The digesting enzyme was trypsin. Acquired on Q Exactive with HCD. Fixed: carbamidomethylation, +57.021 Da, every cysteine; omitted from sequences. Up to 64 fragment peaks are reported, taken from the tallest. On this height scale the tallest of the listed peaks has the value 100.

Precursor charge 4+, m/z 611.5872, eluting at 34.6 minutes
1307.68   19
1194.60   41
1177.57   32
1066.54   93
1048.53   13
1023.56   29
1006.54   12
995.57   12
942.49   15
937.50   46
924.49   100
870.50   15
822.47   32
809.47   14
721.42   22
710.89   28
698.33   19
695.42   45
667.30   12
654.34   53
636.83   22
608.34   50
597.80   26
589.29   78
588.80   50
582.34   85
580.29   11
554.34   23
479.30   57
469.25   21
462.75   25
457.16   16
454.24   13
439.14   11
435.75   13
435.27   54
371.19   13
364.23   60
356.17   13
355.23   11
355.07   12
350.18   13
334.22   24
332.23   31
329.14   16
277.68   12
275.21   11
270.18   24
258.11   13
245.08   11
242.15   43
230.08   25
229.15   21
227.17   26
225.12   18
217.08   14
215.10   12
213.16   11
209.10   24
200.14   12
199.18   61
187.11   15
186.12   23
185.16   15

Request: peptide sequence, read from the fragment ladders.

Taking the precursor at m/z 611.5872 with its charge of 4+, we get a neutral mass of 2442.320 Da.

y-ion ladder, read starting at the C-terminus, from H2O plus a proton (19.018):
y2 275.21: +256.19 = a gap consistent with K + K
y3 332.23: +57.02 = G
y4 479.30: +147.07 = F
y5 608.34: +129.04 = E
y6 721.42: +113.08 = L/I
y7 822.47: +101.05 = T
y8 937.50: +115.03 = D
y9 1066.54: +129.04 = E
y10 1194.60: +128.06 = Q
y11 1307.68: +113.08 = L/I
Last y ion to MH+: 1135.65 = a gap, left open

b ladder, starting at 1.007 for a proton, read from the N-terminus:
b2 227.17: +226.16 = a gap consistent with L/I + L/I
b3 364.23: +137.06 = H
b4 435.27: +71.04 = A
b5 582.34: +147.07 = F
b6 695.42: +113.08 = L/I
b7 809.47: +114.05 = N
b8 924.49: +115.02 = D
b9 1023.56: +99.07 = V

Joining the ladders at b 1023.56 and y 1307.68: 113.09 = L/I

From these steps alone: [226.16 Da]HAFLNDVLLQEDTLEFG[256.19 Da]. I and L are not distinguished.

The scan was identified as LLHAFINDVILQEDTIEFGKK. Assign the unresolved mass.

The gap of 226.16 is LL, calculated 226.168.
The gap of 256.19 is KK, calculated 256.190.
Its calculated mass is 2442.316 Da, and the precursor gives 2442.320.

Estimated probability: 99%
Fragment ions:
- internal-VI-CO, 185.16
- internal-GK, 186.12
- internal-DV-CO, 187.11
- a2, 199.18
- internal-HA, 209.10
- internal-VI, 213.16
- internal-DV, 215.10
- internal-DT, 217.08
- b2, 227.17
- internal-ND, 230.08
- internal-LQ, 242.15
- internal-ED, 245.08
- internal-QE, 258.11
- y2, 275.21
- internal-NDV, 329.14
- y3, 332.23
- internal-ILQ, 355.23
- internal-HAF, 356.17
- b3, 364.23
- internal-LQE, 371.19
- b4, 435.27
- b8-NH3 2+, 454.24
- b8 2+, 462.75
- y8 2+, 469.25
- y4, 479.30
- a5, 554.34
- b5, 582.34
- y10-H2O 2+, 588.80
- y10-NH3 2+, 589.29
- y10 2+, 597.80
- y5, 608.34
- y11 2+, 654.34
- b6, 695.42
- y12 2+, 710.89
- y6, 721.42
- b7, 809.47
- y7, 822.47
- b8, 924.49
- y8, 937.50
- a9, 995.57
- b9-NH3, 1006.54
- b9, 1023.56
- y9-H2O, 1048.53
- y9, 1066.54
- y10-NH3, 1177.57
- y10, 1194.60
- y11, 1307.68